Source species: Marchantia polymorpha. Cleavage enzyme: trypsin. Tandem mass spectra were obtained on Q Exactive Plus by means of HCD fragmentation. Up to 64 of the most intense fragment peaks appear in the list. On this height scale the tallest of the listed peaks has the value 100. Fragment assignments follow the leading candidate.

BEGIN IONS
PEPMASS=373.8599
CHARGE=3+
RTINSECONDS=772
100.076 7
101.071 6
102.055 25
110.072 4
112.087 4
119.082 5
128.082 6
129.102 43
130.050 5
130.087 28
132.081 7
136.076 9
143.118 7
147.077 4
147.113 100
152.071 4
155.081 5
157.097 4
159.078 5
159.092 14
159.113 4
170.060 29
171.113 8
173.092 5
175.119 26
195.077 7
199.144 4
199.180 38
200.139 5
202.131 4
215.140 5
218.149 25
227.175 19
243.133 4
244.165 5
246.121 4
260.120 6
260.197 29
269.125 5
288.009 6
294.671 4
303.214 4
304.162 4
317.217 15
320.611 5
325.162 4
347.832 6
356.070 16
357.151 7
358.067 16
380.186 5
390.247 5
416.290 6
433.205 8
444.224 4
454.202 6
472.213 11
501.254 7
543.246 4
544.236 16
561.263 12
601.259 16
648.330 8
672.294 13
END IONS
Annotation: 175.119 [y1], 303.214 [y2], 390.247 [y3], 648.330 [y5], 380.186 [y6-H2O++], 501.254 [y8-NH3++], 101.071 [imm. Q], 102.055 [imm. E], 112.087 [imm. R-NH3]
Top hit: TQLEEESKR - 0.45
Observed mass: 1118.558 Da